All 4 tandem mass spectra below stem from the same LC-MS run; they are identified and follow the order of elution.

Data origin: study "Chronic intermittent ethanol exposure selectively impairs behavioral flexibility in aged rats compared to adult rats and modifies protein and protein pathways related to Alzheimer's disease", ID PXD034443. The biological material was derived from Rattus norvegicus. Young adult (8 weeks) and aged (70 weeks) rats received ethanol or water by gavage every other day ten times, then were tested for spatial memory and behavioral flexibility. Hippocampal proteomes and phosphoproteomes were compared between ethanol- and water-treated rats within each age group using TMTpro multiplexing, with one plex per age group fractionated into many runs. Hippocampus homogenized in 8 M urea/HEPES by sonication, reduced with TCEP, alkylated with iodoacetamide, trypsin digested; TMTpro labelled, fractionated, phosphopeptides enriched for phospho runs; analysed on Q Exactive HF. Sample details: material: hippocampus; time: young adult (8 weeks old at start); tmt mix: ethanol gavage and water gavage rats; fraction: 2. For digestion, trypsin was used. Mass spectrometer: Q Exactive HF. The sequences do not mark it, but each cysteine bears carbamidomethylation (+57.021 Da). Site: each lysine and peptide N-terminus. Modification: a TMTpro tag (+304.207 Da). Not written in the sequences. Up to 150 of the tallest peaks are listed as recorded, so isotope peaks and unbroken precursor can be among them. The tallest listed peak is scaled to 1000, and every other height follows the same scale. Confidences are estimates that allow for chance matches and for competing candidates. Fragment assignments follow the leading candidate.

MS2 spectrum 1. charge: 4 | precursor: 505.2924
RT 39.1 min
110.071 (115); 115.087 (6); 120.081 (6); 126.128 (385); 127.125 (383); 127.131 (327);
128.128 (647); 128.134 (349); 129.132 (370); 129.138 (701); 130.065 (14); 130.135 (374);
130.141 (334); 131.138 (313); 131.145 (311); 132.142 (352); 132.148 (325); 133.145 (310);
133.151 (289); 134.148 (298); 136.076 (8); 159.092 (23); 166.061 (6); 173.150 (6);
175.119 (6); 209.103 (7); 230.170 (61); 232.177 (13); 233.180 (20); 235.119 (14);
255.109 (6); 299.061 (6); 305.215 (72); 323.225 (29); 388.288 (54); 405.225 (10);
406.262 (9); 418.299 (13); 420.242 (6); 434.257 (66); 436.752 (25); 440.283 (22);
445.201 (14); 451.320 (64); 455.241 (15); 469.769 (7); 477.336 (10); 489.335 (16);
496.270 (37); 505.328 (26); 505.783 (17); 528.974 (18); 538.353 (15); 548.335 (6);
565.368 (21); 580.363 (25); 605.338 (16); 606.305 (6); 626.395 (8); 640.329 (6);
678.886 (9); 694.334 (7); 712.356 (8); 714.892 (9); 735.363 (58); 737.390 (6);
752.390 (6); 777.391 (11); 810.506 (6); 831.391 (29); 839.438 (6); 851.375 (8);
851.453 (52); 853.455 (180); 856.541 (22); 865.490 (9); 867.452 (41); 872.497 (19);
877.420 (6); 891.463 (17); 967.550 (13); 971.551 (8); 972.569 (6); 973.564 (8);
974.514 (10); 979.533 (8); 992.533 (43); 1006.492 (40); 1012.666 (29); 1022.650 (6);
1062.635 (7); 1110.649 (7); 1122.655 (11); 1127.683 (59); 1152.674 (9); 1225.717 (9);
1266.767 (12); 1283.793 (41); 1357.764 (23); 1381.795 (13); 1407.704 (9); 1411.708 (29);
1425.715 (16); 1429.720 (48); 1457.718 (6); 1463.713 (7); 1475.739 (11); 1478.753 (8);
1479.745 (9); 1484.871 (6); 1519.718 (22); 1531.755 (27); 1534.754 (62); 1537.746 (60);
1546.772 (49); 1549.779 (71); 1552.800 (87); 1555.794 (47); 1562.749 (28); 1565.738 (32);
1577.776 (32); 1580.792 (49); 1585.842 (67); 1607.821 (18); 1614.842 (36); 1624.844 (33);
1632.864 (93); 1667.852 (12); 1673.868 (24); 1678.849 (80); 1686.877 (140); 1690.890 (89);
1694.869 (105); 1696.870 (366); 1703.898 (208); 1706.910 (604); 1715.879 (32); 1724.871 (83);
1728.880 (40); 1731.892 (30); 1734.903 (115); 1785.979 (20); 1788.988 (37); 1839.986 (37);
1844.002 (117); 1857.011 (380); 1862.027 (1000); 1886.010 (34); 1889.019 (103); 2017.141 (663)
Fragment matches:
451.320 → y_1 +K
580.363 → y_2 +E
1012.666 → y_3 +K
1127.683 → y_4 +D
1283.793 → y_5 +R
528.974 → y_7^3 +WD
434.257 → b_1 +E
735.363 → b_3 +WD
891.463 → b_4 +R
1006.492 → b_5 +D
1266.767 → y_5-17
1381.795 → y_6-17
406.262 → a_1
159.092 → imm. W
305.215 → tag ion
126.128 → reporter ion
127.125 → reporter ion
127.131 → reporter ion
128.128 → reporter ion
128.134 → reporter ion
129.132 → reporter ion
129.138 → reporter ion
130.135 → reporter ion
130.141 → reporter ion
131.138 → reporter ion
131.145 → reporter ion
132.142 → reporter ion
132.148 → reporter ion
133.145 → reporter ion
133.151 → reporter ion
134.148 → reporter ion
Proposed peptides:
1. EWDRDKEK, 0.90
Precursor mass error: -0.5 ppm; Source protein: Eukaryotic translation initiation factor 3 subunit A (Eif3a, Q1JU68)

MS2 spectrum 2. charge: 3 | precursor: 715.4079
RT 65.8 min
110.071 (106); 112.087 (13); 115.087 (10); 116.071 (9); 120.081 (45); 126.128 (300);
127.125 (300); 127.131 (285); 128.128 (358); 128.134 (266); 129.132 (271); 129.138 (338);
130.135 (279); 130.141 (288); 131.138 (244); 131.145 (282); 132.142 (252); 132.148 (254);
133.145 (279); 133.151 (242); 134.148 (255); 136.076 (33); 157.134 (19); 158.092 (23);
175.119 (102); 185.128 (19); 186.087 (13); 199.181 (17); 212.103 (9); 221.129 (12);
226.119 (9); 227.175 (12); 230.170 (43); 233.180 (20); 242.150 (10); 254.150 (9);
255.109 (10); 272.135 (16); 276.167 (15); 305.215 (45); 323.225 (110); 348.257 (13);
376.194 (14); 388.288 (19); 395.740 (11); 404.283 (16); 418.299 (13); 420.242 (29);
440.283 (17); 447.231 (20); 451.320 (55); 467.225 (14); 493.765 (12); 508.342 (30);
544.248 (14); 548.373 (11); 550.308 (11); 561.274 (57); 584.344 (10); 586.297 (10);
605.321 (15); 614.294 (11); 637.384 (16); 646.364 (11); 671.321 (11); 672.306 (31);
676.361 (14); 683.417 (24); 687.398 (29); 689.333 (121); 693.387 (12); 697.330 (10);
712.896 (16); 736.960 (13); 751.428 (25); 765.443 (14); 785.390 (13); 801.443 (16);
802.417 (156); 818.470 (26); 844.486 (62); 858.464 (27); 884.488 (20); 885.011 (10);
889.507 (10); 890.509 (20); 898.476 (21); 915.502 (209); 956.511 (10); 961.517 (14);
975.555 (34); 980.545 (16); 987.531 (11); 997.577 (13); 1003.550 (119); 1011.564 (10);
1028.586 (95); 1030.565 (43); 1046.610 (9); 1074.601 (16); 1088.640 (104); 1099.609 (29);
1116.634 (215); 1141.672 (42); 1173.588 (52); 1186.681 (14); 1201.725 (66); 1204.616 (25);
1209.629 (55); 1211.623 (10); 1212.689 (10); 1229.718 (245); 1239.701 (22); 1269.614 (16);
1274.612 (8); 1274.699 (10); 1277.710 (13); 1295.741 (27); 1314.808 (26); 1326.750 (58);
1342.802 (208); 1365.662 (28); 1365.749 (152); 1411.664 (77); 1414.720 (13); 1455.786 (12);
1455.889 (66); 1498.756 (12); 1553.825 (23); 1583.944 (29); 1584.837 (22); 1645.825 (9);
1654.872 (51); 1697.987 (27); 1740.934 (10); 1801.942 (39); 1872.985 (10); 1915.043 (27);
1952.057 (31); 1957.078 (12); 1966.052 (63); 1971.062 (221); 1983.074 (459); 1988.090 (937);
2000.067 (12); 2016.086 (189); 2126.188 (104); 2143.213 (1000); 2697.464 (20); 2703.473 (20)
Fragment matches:
175.119 → y_1 +R
376.194 → y_3 +SN
447.231 → y_4 +A
561.274 → y_5 +N
689.333 → y_6 +Q
802.417 → y_7 +L
915.502 → y_8 +L
1028.586 → y_9 +I
1141.672 → y_10 +L
1326.750 → y_12 +GQ
1455.786 → y_13 +E
1584.837 → y_14 +E
1740.934 → y_15 +R
404.283 → b_1 +V
818.470 → b_4 +REE
1003.550 → b_6 +GQ
1116.634 → b_7 +L
1229.718 → b_8 +I
1342.802 → b_9 +L
1455.889 → b_10 +L
1583.944 → b_11 +Q
1697.987 → b_12 +N
885.011 → b_13^2 +A
158.092 → y_1-17
272.135 → y_2-17
544.248 → y_5-17
671.321 → y_6-18
672.306 → y_6-17
785.390 → y_7-17
898.476 → y_8-17
1011.564 → y_9-17
801.443 → b_4-17
858.464 → b_5-17
493.765 → b_6-17^2
1099.609 → b_7-17
550.308 → b_7-17^2
1212.689 → b_8-17
975.555 → a_6
1088.640 → a_7
1201.725 → a_8
1314.808 → a_9
112.087 → imm. R-17
305.215 → tag ion
126.128 → reporter ion
127.125 → reporter ion
127.131 → reporter ion
128.128 → reporter ion
128.134 → reporter ion
129.132 → reporter ion
129.138 → reporter ion
130.135 → reporter ion
130.141 → reporter ion
131.138 → reporter ion
131.145 → reporter ion
132.142 → reporter ion
132.148 → reporter ion
133.145 → reporter ion
133.151 → reporter ion
134.148 → reporter ion
Proposed peptides:
1. VREEGQLILLQNASNR, 0.99
Precursor mass error: -0.7 ppm; Source protein: 85/88 kDa calcium-independent phospholipase A2 (Pla2g6, P97570)

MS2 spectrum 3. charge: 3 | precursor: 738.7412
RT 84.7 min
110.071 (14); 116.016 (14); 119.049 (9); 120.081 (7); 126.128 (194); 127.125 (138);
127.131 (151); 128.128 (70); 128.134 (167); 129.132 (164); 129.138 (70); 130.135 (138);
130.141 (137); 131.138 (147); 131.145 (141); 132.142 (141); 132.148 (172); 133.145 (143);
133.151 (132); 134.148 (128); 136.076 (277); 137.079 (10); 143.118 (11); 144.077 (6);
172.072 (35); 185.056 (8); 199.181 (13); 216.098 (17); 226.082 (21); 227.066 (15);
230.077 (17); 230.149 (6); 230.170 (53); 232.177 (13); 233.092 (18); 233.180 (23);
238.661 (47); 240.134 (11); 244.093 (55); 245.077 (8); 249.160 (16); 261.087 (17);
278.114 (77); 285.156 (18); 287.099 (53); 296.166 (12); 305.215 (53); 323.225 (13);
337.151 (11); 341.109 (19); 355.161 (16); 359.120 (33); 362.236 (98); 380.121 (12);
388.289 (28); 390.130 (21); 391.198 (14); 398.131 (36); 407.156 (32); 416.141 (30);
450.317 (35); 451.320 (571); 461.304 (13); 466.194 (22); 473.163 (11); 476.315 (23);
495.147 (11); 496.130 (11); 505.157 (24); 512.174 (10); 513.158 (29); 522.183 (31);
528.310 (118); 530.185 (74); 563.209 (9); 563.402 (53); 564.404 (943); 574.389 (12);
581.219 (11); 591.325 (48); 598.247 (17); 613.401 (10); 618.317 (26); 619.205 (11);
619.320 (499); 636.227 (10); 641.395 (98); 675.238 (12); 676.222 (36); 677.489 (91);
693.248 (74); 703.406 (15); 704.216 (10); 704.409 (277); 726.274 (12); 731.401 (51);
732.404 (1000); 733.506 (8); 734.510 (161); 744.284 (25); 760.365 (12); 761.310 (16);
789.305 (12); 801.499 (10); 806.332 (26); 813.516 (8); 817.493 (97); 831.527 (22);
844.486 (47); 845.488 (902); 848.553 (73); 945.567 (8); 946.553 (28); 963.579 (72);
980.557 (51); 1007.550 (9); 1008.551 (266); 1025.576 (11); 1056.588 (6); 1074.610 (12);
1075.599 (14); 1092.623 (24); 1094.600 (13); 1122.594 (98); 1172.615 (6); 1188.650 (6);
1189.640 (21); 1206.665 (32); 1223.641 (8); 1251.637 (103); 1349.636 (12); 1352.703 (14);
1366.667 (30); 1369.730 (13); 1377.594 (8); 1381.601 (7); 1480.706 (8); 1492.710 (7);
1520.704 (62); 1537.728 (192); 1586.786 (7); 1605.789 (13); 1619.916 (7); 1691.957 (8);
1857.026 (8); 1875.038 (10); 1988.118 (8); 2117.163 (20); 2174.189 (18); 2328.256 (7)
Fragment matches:
451.320 → y_1 +K
564.404 → y_2 +I
677.489 → y_3 +I
734.510 → y_4 +G
848.553 → y_5 +N
963.579 → y_6 +D
1092.623 → y_7 +E
1206.665 → y_8 +N
1369.730 → y_9 +Y
362.236 → b_1 +G
619.320 → b_3 +PC
732.404 → b_4 +I
845.488 → b_5 +I
1008.551 → b_6 +Y
1122.594 → b_7 +N
1251.637 → b_8 +E
1366.667 → b_9 +D
1480.706 → b_10 +N
1537.728 → b_11 +G
831.527 → y_5-17
945.567 → y_6-18
946.553 → y_6-17
1074.610 → y_7-18
1075.599 → y_7-17
1188.650 → y_8-18
1189.640 → y_8-17
1352.703 → y_9-17
1349.636 → b_9-17
1520.704 → b_11-17
591.325 → a_3
704.409 → a_4
817.493 → a_5
980.557 → a_6
1094.600 → a_7
1223.641 → a_8
144.077 → internal NG-28
172.072 → internal NG
216.098 → internal NE-28
226.082 → internal NE-18
227.066 → internal ED-18
230.077 → internal DN
244.093 → internal NE
245.077 → internal ED
278.114 → internal YN
285.156 → internal NGI
287.099 → internal DNG
341.109 → internal NED-18
359.120 → internal NED
391.198 → internal IYN
407.156 → internal YNE
416.141 → internal EDNG
473.163 → internal NEDN
522.183 → internal YNED
136.076 → imm. Y
305.215 → tag ion
126.128 → reporter ion
127.125 → reporter ion
127.131 → reporter ion
128.128 → reporter ion
128.134 → reporter ion
129.132 → reporter ion
129.138 → reporter ion
130.135 → reporter ion
130.141 → reporter ion
131.138 → reporter ion
131.145 → reporter ion
132.142 → reporter ion
132.148 → reporter ion
133.145 → reporter ion
133.151 → reporter ion
134.148 → reporter ion
137.079 → imm. Y iso1
Proposed peptides:
1. GPCIIYNEDNGIIK, 0.99
Precursor mass error: +0.3 ppm

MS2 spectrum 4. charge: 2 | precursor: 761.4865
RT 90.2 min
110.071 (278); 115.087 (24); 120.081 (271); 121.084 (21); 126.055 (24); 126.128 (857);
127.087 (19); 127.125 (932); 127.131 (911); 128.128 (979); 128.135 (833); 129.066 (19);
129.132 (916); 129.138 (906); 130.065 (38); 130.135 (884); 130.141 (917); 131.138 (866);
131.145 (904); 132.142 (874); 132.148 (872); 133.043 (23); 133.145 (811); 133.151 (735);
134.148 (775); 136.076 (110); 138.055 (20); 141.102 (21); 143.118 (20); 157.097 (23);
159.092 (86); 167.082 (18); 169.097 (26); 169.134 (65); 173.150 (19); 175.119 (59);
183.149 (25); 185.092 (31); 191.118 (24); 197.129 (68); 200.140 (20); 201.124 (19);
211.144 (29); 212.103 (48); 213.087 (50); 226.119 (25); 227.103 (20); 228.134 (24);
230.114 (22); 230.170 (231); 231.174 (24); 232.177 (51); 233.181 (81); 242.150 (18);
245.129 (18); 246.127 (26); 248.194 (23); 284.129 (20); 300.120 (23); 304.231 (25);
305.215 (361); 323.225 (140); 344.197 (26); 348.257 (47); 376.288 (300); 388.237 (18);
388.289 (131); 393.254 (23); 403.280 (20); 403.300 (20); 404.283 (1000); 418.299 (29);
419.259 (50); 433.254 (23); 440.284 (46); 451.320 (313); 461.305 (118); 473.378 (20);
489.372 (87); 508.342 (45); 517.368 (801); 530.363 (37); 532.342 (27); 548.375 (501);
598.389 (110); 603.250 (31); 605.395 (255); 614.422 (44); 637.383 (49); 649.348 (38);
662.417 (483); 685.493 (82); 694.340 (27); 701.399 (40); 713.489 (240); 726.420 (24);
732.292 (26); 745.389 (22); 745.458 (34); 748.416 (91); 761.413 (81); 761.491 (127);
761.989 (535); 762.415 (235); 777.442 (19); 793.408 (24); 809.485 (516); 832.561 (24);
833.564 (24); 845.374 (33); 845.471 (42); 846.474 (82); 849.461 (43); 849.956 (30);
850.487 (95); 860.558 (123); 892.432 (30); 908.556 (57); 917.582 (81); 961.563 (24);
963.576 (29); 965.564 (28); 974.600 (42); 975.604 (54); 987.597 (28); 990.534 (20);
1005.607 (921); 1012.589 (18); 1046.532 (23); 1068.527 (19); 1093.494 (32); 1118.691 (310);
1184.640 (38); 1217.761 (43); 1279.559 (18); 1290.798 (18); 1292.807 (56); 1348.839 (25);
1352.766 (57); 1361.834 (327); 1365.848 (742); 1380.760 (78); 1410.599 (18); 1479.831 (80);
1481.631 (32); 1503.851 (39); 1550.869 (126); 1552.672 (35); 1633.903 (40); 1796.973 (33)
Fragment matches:
451.320 → y_1 +K
548.375 → y_2 +P
605.395 → y_3 +G
662.417 → y_4 +G
809.485 → y_5 +F
908.556 → y_6 +V
1005.607 → y_7 +P
1118.691 → y_8 +L
404.283 → b_1 +V
517.368 → b_2 +L
614.422 → b_3 +P
713.489 → b_4 +V
860.558 → b_5 +F
917.582 → b_6 +G
974.600 → b_7 +G
530.363 → y_2-18
376.288 → a_1
489.372 → a_2
685.493 → a_4
832.561 → a_5
761.491 → prec^2
169.134 → internal PV-28
183.149 → internal LP-28
197.129 → internal PV
211.144 → internal LP
212.103 → internal GGP
344.197 → internal PVF
120.081 → imm. F
305.215 → tag ion
126.128 → reporter ion
127.125 → reporter ion
127.131 → reporter ion
128.128 → reporter ion
128.135 → reporter ion
129.132 → reporter ion
129.138 → reporter ion
130.135 → reporter ion
130.141 → reporter ion
131.138 → reporter ion
131.145 → reporter ion
132.142 → reporter ion
132.148 → reporter ion
133.145 → reporter ion
133.151 → reporter ion
134.148 → reporter ion
121.084 → imm. F iso1
833.564 → a_5 iso1
Proposed peptides:
1. VLPVFGGPK, 0.99
Precursor mass error: +0.6 ppm